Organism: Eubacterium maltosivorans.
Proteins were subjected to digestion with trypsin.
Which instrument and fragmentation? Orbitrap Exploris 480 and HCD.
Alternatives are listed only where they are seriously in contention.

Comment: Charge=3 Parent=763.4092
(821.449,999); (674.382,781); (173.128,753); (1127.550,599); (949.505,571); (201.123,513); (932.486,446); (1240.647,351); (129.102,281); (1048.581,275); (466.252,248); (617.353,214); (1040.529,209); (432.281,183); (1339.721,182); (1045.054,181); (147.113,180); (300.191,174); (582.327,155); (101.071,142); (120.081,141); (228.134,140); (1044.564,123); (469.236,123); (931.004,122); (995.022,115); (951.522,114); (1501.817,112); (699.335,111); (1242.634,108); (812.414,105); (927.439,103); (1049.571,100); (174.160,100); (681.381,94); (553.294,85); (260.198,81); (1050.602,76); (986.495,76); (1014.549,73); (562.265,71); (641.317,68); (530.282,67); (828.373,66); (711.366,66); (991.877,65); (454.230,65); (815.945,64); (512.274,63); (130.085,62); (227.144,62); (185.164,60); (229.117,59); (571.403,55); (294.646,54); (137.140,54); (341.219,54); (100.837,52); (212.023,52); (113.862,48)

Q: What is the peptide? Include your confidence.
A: SIVETEKPDGAIVQFGGQTAIK
Match confidence: very high

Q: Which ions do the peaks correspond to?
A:
- immonium Q, 101.07
- immonium F, 120.08
- y1-H2O, 129.10
- y1-NH3, 130.09
- y1, 147.11
- a2, 173.13
- b2, 201.12
- internal VQ, 228.13
- internal VE, 229.12
- y2, 260.20
- b3, 300.19
- internal IVQ, 341.22
- y4, 432.28
- internal PDGAI, 454.23
- y9-H2O^2+, 466.25
- b5-H2O, 512.27
- b5, 530.28
- internal PDGAIV, 553.29
- y6, 617.35
- b6-H2O, 641.32
- y7, 674.38
- y8, 821.45
- y9-NH3, 932.49
- y9, 949.51
- y19-NH3^2+, 986.50
- y19^2+, 995.02
- y20^2+, 1044.56
- y10, 1048.58
- b11, 1127.55
- b12, 1240.65
- b13, 1339.72
- y15, 1501.82

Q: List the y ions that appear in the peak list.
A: y1, y2, y4, y6, y7, y8, y9, y10, y15, y19 and y20.

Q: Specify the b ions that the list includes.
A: b2, b3, b5, b11, b12 and b13.

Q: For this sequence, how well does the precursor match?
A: Computed m/z 763.4093, giving -0.1 ppm error.

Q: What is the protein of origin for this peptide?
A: Carbamoyl phosphate synthase large chain (carB, A0A4V1GM06), residues 623 to 644.